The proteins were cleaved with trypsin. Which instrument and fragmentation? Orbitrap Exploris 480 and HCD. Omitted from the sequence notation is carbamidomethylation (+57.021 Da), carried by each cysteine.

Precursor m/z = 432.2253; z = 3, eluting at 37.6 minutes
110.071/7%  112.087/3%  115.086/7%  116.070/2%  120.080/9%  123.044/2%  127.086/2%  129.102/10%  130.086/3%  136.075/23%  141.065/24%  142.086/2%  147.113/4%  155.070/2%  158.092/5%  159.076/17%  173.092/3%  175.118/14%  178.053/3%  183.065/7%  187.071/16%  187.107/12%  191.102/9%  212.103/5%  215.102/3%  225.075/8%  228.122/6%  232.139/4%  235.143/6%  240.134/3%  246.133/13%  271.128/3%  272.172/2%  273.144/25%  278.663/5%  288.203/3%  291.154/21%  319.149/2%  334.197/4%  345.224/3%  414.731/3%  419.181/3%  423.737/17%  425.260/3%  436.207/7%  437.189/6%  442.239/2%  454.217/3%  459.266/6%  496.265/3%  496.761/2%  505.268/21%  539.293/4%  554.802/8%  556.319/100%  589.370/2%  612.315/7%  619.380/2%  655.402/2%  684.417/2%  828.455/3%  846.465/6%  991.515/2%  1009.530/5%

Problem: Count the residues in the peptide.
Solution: Its length is 10 residues.

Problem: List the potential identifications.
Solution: ADVYK(hex)PNLGR
Match confidence: 90%
Alternative assignments: none

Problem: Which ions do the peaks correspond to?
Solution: R-NH3 immonium 112.087, Y immonium 136.075, y1-NH3 158.092, a2 159.076, y1 175.118, b2 187.071, int(DV-CO) 187.107, int(PN) 212.103, int(DV) 215.102, y2 232.139, y5^2 278.663, y3 345.224, y6^2 423.737, y4-NH3 442.239, int(YK(hex)) 454.217, y4 459.266, y7^2 505.268, y5-NH3 539.293, y8^2 554.802, y5 556.319, y9^2 612.315, y6 846.465, y7 1009.530